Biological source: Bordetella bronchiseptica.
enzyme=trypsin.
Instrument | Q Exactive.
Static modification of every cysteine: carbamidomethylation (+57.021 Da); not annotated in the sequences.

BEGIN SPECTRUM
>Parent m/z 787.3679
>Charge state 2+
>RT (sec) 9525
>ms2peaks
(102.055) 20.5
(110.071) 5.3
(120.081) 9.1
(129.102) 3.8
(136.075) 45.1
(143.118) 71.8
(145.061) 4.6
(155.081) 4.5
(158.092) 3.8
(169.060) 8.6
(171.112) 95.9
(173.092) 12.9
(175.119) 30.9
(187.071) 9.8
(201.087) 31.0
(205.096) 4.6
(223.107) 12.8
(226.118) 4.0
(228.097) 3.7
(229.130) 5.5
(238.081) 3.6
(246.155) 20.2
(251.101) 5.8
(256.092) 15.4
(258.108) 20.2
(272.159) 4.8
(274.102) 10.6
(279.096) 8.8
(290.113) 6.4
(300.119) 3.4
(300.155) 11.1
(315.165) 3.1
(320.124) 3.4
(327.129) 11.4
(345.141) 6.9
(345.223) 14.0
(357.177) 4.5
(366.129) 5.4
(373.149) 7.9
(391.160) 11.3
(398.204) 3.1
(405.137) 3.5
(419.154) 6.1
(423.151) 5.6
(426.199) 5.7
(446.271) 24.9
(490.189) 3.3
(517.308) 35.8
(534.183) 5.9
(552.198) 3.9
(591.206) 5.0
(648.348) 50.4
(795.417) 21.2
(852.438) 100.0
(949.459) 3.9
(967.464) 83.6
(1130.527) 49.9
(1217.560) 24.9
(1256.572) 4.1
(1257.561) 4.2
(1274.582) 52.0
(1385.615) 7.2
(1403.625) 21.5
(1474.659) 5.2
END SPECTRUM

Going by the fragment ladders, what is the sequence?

A neutral mass of 1572.721 Da follows from the precursor at m/z 787.3679 with charge 2+.

The y ions, taken from the C-terminus, build up from water plus a proton (19.018):
y1 175.119: +156.101 = R
y2 246.155: +71.036 = A
y3 345.223: +99.068 = V
y4 446.271: +101.048 = T
y5 517.308: +71.037 = A
y6 648.348: +131.040 = M
y7 795.417: +147.069 = F
y8 852.438: +57.021 = G
y9 967.464: +115.026 = D
y10 1130.527: +163.063 = Y
y11 1217.560: +87.033 = S
y12 1274.582: +57.022 = G
y13 1403.625: +129.043 = E
y14 1474.659: +71.034 = A
Step from the final y ion to the whole peptide (MH+): 99.07 = V

The b ions, taken from the N-terminus, build up from a proton (1.007):
b2 171.112: +170.105 = tentatively A + V, or G + L/I, order unknown
b3 300.155: +129.043 = E
b4 357.177: +57.022 = G

VAEGSYDGFMATVAR, calculated mass 1572.724 Da, is the peptide that was matched.

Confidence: secure, 99%
Peak identities:
- 175.119: y1
- 246.155: y2
- 345.223: y3
- 446.271: y4
- 517.308: y5
- 648.348: y6
- 795.417: y7
- 852.438: y8
- 967.464: y9
- 1130.527: y10
- 1217.560: y11
- 1274.582: y12
- 1403.625: y13
- 1474.659: y14
- 171.112: b2
- 300.155: b3
- 357.177: b4
- 158.092: y1-NH3
- 229.130: y2-NH3
- 949.459: y9-H2O
- 1256.572: y12-H2O
- 1257.561: y12-NH3
- 1385.615: y13-H2O
- 426.199: b5-H2O
- 143.118: a2
- 272.159: a3
- 145.061: int GS
- 155.081: int AT-H2O
- 169.060: int EG-H2O
- 173.092: int AT
- 187.071: int EG
- 201.087: int AE
- 205.096: int GF
- 223.107: int SY-CO
- 251.101: int SY
- 256.092: int EGS-H2O
- 258.108: int AEG
- 274.102: int EGS
- 279.096: int YD
- 320.124: int DGF
- 345.141: int AEGS
- 366.129: int SYD
- 423.151: int GSYD
- 102.055: Imm-E
- 120.081: Imm-F
- 136.075: Imm-Y